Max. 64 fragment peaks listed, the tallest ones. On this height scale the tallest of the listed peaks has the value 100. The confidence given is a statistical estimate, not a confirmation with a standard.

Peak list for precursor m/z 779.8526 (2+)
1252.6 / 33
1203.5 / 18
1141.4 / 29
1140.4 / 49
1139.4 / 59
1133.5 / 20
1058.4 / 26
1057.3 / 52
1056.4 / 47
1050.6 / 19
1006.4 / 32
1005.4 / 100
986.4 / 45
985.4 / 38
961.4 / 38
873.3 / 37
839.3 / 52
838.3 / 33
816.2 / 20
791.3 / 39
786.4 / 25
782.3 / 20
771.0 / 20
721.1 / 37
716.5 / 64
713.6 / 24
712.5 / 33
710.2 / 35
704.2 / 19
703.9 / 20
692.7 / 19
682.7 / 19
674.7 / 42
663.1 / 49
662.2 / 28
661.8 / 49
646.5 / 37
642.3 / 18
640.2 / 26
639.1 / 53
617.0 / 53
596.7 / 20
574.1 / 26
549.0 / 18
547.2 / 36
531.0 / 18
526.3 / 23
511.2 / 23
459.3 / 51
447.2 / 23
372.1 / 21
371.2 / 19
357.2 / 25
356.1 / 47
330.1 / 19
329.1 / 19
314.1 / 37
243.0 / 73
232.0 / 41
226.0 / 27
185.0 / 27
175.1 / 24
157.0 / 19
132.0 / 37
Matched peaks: 243.0 -> b2; 356.1 -> b3; 1056.4 -> y9; 232.0 -> y2; 985.4 -> y8; 721.1 -> b6; 547.2 -> y5; 710.2 -> y6; 838.3 -> y7; 226.0 -> b2-NH3; 574.1 -> b5; 175.1 -> y1; 771.0 -> precursor-H2O++; 330.1 -> y3-NH3; 329.1 -> y3-H2O; 157.0 -> y1-H2O; 704.2 -> b6-NH3; 1203.5 -> y10
Candidates: {"NQLM[Oxidation]AFQYAEDGR": "99%"}
Mods: oxidation on M4; Backbone bonds with an ion: 9 of 12; Taxon: Trichodesmium erythraeum; Neutral mass: 1557.691 Da; Order not shown by the fragments: N1-Q2, A9-D11

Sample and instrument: organism=Trichodesmium erythraeum IMS101. The digestion used trypsin. The peptides were measured on Orbitrap Fusion. Low-resolution MS/MS; allow 0.5 m/z on fragment masses.